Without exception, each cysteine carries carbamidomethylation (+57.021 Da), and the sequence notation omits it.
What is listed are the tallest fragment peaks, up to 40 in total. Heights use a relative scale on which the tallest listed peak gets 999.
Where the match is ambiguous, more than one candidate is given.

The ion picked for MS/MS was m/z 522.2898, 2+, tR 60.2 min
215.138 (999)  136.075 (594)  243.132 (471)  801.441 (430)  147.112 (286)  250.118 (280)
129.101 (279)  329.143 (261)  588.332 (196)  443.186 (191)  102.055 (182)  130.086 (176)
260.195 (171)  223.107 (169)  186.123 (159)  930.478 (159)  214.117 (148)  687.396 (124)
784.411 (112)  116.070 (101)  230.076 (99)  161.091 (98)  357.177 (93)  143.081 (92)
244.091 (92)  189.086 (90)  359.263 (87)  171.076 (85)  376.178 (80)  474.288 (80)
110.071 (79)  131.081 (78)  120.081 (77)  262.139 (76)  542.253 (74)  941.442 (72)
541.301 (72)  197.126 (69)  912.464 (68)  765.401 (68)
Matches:
1. IENVNDVLK | 99%
Modifications: none
Mass error: -0.8 ppm
Bond coverage: 8 of 8
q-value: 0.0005
Precursor neutral mass: 1042.565 Da
Identified fragments:
102.055	immonium E
129.101	y1-H2O
130.086	y1-NH3
147.112	y1
186.123	int. NV-CO
214.117	int. NV
215.138	a2
230.076	int. ND
243.132	b2
244.091	int. EN
260.195	y2
329.143	int. VND
357.177	b3
359.263	y3
443.186	int. NVND
474.288	y4
588.332	y5
687.396	y6
784.411	y7-NH3
801.441	y7
912.464	y8-H2O
930.478	y8

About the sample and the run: Protease used: trypsin. Acquisition details: instrument Q Exactive, fragmentation HCD.